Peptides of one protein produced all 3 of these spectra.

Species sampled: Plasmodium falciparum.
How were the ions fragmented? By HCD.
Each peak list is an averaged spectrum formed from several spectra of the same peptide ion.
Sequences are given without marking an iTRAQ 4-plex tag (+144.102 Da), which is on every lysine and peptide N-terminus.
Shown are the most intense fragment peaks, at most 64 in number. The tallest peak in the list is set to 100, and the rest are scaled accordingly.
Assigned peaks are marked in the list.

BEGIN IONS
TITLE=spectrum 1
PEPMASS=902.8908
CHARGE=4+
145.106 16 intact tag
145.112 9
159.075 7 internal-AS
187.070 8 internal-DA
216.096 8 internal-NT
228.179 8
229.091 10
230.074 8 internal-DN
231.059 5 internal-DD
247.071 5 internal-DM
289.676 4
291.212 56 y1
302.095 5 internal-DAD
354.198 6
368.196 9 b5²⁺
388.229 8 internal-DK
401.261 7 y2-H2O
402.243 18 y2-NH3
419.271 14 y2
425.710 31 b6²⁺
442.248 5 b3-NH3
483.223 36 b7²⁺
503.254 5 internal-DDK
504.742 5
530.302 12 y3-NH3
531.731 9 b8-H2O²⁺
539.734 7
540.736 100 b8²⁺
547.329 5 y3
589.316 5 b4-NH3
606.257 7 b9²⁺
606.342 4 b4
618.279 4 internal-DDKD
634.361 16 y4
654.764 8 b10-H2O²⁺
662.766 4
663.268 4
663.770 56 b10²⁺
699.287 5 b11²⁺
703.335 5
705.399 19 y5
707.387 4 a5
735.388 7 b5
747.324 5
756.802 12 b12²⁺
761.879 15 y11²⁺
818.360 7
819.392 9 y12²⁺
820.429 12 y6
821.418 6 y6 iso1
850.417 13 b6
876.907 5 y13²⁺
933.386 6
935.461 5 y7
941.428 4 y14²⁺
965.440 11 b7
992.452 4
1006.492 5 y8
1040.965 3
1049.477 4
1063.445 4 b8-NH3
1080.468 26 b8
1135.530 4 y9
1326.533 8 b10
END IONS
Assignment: SRAFEDDDMDADNTEDDKDEADDASQQK
Confidence in the match: 0.99

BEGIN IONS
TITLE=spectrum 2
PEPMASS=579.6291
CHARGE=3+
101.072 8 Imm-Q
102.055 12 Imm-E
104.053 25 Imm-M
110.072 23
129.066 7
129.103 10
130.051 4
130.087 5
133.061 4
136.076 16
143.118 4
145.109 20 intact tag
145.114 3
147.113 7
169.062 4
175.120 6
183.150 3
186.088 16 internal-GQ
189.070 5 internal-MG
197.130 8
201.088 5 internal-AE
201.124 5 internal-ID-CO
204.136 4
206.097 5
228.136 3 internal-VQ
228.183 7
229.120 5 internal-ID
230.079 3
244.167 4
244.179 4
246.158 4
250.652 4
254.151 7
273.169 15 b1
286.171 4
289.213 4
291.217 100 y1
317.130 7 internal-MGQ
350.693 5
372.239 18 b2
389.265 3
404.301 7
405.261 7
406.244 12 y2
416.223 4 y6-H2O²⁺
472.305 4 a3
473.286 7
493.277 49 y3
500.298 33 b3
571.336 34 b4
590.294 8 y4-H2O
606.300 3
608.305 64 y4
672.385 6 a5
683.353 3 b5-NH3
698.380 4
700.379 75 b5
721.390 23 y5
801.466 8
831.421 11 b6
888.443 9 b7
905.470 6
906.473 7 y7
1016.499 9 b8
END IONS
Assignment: QVQAEMGQIDSDK
Confidence in the match: 0.99

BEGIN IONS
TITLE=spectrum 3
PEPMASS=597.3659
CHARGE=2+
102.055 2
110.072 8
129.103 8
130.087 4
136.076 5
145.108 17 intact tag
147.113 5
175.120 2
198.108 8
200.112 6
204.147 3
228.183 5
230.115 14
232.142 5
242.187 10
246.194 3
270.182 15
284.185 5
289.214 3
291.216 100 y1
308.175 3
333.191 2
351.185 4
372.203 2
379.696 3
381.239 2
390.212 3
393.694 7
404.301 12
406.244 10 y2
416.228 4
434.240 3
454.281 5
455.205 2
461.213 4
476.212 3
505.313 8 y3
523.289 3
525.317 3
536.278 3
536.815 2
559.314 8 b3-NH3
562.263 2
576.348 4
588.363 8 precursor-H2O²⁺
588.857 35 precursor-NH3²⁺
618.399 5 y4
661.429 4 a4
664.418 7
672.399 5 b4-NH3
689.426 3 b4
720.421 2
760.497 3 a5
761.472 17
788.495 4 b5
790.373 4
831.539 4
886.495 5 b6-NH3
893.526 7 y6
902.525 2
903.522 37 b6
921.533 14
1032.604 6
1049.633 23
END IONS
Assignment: RFQIVDK
Confidence in the match: 0.99

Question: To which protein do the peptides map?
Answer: Endoplasmic reticulum-resident calcium binding protein (ERC, Q8IIR7).

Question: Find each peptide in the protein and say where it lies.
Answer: QVQAEMGQIDSDK (99-111), RFQIVDK (143-149), SRAFEDDDMDADNTEDDKDEADDASQQK (309-336).

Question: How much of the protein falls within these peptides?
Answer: The peptides include 48 of the 343 residues of the protein (14%).